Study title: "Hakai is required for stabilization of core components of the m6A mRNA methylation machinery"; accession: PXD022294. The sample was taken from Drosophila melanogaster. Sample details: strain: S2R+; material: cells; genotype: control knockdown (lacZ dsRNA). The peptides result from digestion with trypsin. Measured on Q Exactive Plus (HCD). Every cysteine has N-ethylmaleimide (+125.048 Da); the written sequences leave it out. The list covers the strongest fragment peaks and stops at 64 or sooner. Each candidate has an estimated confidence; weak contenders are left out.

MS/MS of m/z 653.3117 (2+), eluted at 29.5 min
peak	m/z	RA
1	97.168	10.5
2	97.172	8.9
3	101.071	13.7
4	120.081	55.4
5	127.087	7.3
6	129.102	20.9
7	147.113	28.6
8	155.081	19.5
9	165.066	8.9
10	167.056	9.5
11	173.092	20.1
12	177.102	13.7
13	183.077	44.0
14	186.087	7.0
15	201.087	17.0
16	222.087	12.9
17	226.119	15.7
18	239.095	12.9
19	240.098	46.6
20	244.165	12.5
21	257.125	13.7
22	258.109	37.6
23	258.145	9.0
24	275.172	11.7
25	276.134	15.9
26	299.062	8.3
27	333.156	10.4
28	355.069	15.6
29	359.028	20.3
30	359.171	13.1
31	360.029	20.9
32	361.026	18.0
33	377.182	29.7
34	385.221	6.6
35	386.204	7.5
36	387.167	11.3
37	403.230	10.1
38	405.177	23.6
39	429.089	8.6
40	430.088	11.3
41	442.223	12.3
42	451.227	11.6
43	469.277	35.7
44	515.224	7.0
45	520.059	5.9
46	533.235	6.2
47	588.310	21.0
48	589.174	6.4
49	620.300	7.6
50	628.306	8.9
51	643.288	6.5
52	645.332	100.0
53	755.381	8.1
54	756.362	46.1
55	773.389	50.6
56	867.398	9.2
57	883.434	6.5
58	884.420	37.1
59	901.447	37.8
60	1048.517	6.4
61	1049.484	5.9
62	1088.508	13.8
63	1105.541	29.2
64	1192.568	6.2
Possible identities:
#1 (+42.01)-ASGFQQGGQQQK | 90%
PTMs: acetylation on the N-terminus | Molecular formula: C54H84N18O20 | Theoretical neutral mass: 1304.6109 Da | Bonds covered: 10 of 11 | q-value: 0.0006 | Stretches of unproven order: G8-Q9
Marked peaks:
- y6, 645.332
- F immonium, 120.081
- y7, 773.389
- b3-H2O, 240.098
- y7-NH3, 756.362
- b2-H2O, 183.077
- y8, 901.447
- b3, 258.109
- y8-NH3, 884.420
- a4, 377.182
- y10, 1105.541
- y1, 147.113
- b4, 405.177
- y5, 588.310
- y1-H2O, 129.102
- a2, 173.092
- b2, 201.087
- internal-FQ, 276.134
- y10-NH3, 1088.508
- internal-QQ, 257.125
- Q immonium, 101.071
- y2, 275.172
- y8(2+), 451.227
- b4-H2O, 387.167
- internal-GFQ, 333.156
- y3, 403.230
- y2-NH3, 258.145
- y6-NH3, 628.306
- y3-NH3, 386.204
- internal-QG, 186.087
- b5-H2O, 515.224
- y3-H2O, 385.221
- b6-H2O, 643.288
- y9, 1048.517
- b5, 533.235
- y11, 1192.568